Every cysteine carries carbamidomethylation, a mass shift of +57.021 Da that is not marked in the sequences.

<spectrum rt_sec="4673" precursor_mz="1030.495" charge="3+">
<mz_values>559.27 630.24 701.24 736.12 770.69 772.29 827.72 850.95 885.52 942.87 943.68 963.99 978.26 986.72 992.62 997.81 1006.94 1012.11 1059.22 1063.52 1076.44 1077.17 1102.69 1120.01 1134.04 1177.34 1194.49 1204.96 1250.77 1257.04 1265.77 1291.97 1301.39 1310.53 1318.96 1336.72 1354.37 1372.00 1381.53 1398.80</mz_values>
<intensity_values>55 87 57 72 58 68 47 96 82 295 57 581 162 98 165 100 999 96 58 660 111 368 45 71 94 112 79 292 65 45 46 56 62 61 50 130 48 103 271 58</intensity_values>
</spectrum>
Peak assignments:
559.27	y6
630.24	y7 +A
701.24	y8 +A
772.29	y9 +A
1310.53	y14
770.69	y16²⁺ +DD
827.72	y17²⁺ +N
942.87	y19²⁺ +DD
978.26	y20²⁺ +A
1006.94	y21²⁺ +G
1063.52	y22²⁺ +L
1120.01	y23²⁺ +I
1381.53	y27²⁺
736.12	b6
850.95	b7 +D
963.99	b8 +I
1077.17	b9 +L
1301.39	b25²⁺
1336.72	b26²⁺ +A
997.81	y21-H2O²⁺
1059.22	b9-H2O
1257.04	b24-H2O²⁺
885.52	y18²⁺ or y10
1177.34	y24²⁺ or a11
Assignment: (ac)-ATLNM(ox)FDILGADDNDDPSQLLAAAAAAAQK (99%)
PTMs: acetylation on the N-terminus and oxidation on M5 | Formula: C131H209N35O49S | Calculated mass: 3088.4659 Da | Bond coverage: 16 of 29 | Stretches of unproven order: A1-L3, N4-F6, P17-L21, A27-K30

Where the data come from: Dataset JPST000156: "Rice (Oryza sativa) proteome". Organism of origin: Oryza sativa. Shotgun proteogenomics of undifferentiated cultured rice cells to build a proteome database that maps peptides to the rice genome and finds novel gene features. Tryptic digests were analysed unfractionated or after strong cation exchange or isoelectric focusing fractionation. Experimental condition: material: undifferentiated cultured cells; extract: tryptic digest; fraction: SCX flow-through. enzyme=trypsin. Precursors were fragmented using CID; instrument: LTQ Orbitrap. Fragment tolerance: 0.5 m/z.